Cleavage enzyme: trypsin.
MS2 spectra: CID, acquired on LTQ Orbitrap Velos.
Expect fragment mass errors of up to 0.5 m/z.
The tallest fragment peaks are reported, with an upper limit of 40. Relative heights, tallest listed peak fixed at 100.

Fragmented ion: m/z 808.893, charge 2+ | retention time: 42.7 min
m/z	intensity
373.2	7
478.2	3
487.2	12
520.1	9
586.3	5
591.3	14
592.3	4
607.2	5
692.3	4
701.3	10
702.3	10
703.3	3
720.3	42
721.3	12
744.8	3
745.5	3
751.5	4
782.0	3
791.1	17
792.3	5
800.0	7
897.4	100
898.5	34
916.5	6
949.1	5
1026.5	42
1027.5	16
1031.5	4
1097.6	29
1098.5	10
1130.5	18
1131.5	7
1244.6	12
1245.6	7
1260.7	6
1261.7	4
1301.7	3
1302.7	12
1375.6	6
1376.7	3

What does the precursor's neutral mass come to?
1615.771 Da. Working: subtract the proton mass 1.00728 from the m/z, then multiply by 2.

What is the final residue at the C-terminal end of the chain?
It is lysine (K).

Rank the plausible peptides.
GAIDYAEPVDVNPEK, 0.99

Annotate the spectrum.
y_8 (897.4) | b_7 (720.3) | y_9 (1026.5) | y_8 13C (898.5) | y_10 (1097.6) | b_11 (1130.5) | y_9 13C (1027.5) | b_6 (591.3) | b_12 (1244.6) | y_4 (487.2) | b_7 13C (721.3) | b_7-H2O (702.3) | y_10 13C (1098.5) | y_6 (701.3) | b_5 (520.1) | b_12 13C (1245.6) | y_3 (373.2) | b_11 13C (1131.5) | parent-H2O++ (800.0) | y_11 (1260.7) | y_12 (1375.6) | b_9 (916.5) | y_5 (586.3) | a_7 (692.3) | b_6 13C (592.3) | y_11 13C (1261.7) | b_10 (1031.5) | y_13++ (744.8) | y_12 13C (1376.7)

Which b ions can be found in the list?
b5, b6, b7, b9, b10, b11 and b12.

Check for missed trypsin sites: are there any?
No, none.